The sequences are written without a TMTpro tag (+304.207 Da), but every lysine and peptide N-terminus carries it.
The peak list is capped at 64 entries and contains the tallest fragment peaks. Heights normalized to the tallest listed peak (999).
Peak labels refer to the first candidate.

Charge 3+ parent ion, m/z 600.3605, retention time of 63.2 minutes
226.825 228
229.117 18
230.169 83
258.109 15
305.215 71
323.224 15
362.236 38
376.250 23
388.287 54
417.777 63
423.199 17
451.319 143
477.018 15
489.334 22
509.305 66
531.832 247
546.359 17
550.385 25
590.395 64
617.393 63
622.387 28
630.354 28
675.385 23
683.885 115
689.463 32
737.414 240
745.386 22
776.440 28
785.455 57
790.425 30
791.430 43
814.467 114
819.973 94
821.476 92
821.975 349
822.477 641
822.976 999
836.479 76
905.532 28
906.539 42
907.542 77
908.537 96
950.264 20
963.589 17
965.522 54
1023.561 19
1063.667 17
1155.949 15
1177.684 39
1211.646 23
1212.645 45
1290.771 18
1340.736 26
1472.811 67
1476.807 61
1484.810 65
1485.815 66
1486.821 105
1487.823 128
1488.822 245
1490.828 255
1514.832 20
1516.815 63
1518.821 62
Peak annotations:
| m/z | ion |
|---|---|
| 451.32 | y1 |
| 417.78 | y4^2 |
| 963.59 | y5 |
| 531.83 | y6^2 |
| 1177.68 | y7 |
| 1290.77 | y8 |
| 362.24 | b1 |
| 509.31 | b2 |
| 622.39 | b3 |
| 737.41 | b4 |
| 836.48 | b5 |
| 965.52 | b6 |
| 590.40 | y2-17 |
| 689.46 | y3-17 |
| 305.22 | whole tag |
Peptide: GFIDVEQVRK 0.99
Modifications: only the fixed ones
Formula: C69[13C]14H137N17[15N]4O22
Calculated monoisotopic mass: 1798.0598 Da
Bonds covered: 7 of 9
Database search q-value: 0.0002
Neutral mass: 1798.060 Da

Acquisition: Protease for the digest: trypsin. The instrument in this experiment was Orbitrap Fusion Lumos.